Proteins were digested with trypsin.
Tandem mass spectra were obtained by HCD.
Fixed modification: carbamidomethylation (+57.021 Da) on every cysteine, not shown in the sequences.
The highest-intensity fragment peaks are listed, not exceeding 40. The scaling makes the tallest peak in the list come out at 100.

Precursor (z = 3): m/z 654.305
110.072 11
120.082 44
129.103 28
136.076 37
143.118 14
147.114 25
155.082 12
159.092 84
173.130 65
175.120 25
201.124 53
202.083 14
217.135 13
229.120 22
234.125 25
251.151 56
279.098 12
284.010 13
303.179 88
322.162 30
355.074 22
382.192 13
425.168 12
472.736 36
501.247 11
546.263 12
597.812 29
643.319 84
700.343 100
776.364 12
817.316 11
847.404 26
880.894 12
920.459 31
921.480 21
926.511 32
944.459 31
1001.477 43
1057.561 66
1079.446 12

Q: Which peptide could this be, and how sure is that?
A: TVWPDETMGPFGPQDQR 99%

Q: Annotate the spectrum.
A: {"120.08": "immonium F", "155.08": "int GP", "159.09": "immonium W", "173.13": "a2", "175.12": "y1", "201.12": "b2", "303.18": "y2", "322.16": "y5^2", "472.74": "y8^2", "501.25": "y9^2", "546.26": "y4", "643.32": "y5", "700.34": "y6", "847.40": "y7", "880.89": "y15^2", "944.46": "y8", "1001.48": "y9"}

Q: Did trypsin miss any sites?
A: Zero missed sites.